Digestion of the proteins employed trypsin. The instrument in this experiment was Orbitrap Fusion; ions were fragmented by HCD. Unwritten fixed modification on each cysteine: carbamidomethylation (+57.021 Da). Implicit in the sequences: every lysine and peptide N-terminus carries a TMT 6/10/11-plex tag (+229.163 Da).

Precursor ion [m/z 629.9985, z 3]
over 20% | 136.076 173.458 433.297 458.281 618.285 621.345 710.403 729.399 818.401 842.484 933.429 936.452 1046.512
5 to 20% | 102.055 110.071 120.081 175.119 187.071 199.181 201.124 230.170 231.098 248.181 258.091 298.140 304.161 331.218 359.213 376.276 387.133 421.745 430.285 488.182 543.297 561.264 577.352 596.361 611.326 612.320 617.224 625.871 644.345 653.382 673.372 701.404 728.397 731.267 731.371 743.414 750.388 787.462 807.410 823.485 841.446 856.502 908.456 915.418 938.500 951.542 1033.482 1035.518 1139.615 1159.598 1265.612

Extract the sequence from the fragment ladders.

The precursor at m/z 629.9985, charge 3+, has a neutral mass of 1886.974 Da.

Reading from the C-terminal end, the y series starts at water plus a proton (19.018):
y1 175.119: +156.101 = R
y2 304.161: +129.042 = E
y4 561.264: +257.103 = a mass that would fit A + W, or C(+57.02) + P, or E + Q
y5 618.285: +57.021 = G
y6 731.371: +113.086 = L/I
y7 818.401: +87.030 = S
y8 933.429: +115.028 = D
y9 1046.512: +113.083 = L/I
y10 1159.598: +113.086 = L/I
Delta (MH+ - last y): 728.38 = a gap that this step does not resolve

b ladder, read from the N-terminal end, beginning with a proton (1.007):
b1 331.218: +330.211 = T with the terminal +229.16
b3 543.297: +212.079 = a mass that would fit D + P
b5 729.399: +186.102 = a mass that would fit S + V
b6 842.484: +113.085 = L/I

That gives T{212.079}{186.102}LLDSLG{257.103}ER; these steps do not settle the rest. L is written for L/I.

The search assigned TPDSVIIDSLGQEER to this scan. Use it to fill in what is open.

PD weighs 212.080, for the gap of 212.079.
SV weighs 186.100, for the gap of 186.102.
QE weighs 257.101, for the gap of 257.103.
Its calculated mass is 1886.979 Da, and the precursor gives 1886.974.

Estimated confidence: firm, 99%
Fragment assignments: y1 175.119, y2 304.161, y4 561.264, y5 618.285, y6 731.371, y7 818.401, y8 933.429, y9 1046.512, y10 1159.598, b1 331.218, b3 543.297, b5 729.399, b6 842.484, y8-H2O 915.418, b4-H2O 612.320, b9-H2O 1139.615, a5 701.404, E immonium 102.055, whole tag 230.170